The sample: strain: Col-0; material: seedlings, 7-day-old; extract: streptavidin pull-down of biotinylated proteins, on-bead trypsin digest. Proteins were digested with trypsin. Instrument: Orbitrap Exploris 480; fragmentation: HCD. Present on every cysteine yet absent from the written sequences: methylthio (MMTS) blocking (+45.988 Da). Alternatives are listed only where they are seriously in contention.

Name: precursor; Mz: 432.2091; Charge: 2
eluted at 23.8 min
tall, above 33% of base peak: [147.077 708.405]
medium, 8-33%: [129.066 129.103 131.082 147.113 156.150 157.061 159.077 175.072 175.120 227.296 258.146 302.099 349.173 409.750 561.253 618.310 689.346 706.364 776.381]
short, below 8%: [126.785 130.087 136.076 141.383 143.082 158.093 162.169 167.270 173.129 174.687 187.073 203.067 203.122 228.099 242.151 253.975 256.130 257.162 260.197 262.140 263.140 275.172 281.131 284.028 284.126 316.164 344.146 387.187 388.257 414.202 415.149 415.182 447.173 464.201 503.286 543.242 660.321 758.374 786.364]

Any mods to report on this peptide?
No modifications to list.

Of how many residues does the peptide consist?
8 amino acid residues.

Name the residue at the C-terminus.
It is lysine (K).

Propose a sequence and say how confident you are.
SSADDLQK [confident, 99%]

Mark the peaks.
- 147.113: y1
- 275.172: y2
- 388.257: y3
- 503.286: y4
- 618.310: y5
- 689.346: y6
- 776.381: y7
- 175.072: b2
- 129.103: y1-18
- 130.087: y1-17
- 257.162: y2-18
- 258.146: y2-17
- 758.374: y7-18
- 157.061: b2-18
- 228.099: b3-18
- 147.077: a2
- 302.099: int. ADD
- 344.146: int. DDL
- 415.182: int. ADDL

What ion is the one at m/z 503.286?
The m/z 503.286 peak is y4, meaning the last 4 residues (DLQK), charge 1+.

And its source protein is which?
5-methyltetrahydropteroyltriglutamate--homocysteine methyltransferase 2 (MS2, Q9SRV5), residues 29 to 36 (other genes whose proteins hold it: 2).

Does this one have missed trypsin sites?
Missed sites: 0.